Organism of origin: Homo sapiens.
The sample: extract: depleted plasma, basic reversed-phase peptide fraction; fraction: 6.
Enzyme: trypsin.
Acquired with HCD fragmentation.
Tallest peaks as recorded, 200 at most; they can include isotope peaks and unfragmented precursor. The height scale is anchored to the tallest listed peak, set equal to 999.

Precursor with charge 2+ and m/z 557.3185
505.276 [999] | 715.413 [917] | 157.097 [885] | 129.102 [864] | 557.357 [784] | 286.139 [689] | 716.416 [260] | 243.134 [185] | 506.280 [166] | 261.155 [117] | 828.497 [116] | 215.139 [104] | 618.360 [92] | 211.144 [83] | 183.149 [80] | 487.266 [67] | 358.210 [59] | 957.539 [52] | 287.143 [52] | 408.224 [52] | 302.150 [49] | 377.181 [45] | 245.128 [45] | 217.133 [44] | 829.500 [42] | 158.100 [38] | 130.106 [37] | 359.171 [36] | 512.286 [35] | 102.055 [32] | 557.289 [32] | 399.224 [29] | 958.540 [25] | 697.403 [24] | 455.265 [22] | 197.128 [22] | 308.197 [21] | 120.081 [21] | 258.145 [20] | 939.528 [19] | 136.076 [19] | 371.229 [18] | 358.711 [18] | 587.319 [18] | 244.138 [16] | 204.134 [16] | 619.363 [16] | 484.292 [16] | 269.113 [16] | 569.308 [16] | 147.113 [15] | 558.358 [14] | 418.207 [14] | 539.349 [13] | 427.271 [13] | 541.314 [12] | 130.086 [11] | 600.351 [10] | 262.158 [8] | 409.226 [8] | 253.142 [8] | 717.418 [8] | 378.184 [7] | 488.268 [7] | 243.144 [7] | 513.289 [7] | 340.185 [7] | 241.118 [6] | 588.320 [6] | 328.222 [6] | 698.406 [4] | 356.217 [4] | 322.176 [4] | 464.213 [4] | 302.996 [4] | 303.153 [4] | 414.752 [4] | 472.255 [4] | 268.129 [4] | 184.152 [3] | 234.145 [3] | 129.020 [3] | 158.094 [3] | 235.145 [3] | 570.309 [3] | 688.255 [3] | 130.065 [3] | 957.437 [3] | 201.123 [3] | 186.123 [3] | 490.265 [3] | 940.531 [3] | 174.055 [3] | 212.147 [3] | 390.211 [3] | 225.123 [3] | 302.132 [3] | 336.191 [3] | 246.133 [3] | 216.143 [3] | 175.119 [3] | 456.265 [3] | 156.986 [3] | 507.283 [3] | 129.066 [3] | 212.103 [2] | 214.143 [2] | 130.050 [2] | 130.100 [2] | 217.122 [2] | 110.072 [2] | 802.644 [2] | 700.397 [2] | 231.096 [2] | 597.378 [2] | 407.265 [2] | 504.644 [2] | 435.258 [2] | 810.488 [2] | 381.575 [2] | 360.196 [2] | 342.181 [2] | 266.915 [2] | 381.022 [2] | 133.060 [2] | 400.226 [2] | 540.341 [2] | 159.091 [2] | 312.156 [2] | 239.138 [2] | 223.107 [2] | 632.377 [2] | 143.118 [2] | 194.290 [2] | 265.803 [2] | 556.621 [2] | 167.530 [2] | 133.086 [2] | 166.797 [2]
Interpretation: [Carbamyl]-IEIPLPFGGK
Estimated probability: 99%
Next best: none
Modifications: carbamylation on the N-terminus | Chemical formula: C53H84N12O14 | Error: -0.5 ppm | Explained intensity: 83% | Bond coverage: 9 of 9
Peak labels:
147.113: y_1
204.134: y_2
261.155: y_3
408.224: y_4
505.276: y_5
253.142: y_5 2+
618.360: y_6
715.413: y_7
358.210: y_7 2+
828.497: y_8
414.752: y_8 2+
957.539: y_9
157.097: b_1
286.139: b_2
399.224: b_3
130.086: y_1-NH3
186.123: y_2-H2O
243.144: y_3-H2O
390.211: y_4-H2O
939.528: y_9-H2O
268.129: b_2-H2O
129.102: a_1
258.145: a_2
371.229: a_3
183.149: internal-IP-CO
211.144: internal-IP
215.139: internal-EI-CO
217.133: internal-PF-CO
225.123: internal-EI-H2O
243.134: internal-EI
245.128: internal-PF
302.150: internal-PFG
308.197: internal-PLP
322.176: internal-EIP-H2O
340.185: internal-EIP
359.171: internal-PFGG
455.265: internal-PLPF
512.286: internal-PLPFG
569.308: internal-PLPFGG
102.055: Imm-E
120.081: Imm-F
158.100: b_1 iso1
184.152: internal-IP-CO iso1
212.147: internal-IP iso1
216.143: internal-EI-CO iso1
244.138: internal-EI iso1
246.133: internal-PF iso1
262.158: y_3 iso1
287.143: b_2 iso1
303.153: internal-PFG iso1
358.711: y_7 2+ iso1
400.226: b_3 iso1
409.226: y_4 iso1
456.265: internal-PLPF iso1
506.280: y_5 iso1
507.283: y_5 iso2
513.289: internal-PLPFG iso1
570.309: internal-PLPFGG iso1
619.363: y_6 iso1
716.416: y_7 iso1
717.418: y_7 iso2
829.500: y_8 iso1
940.531: y_9-H2O iso1
958.540: y_9 iso1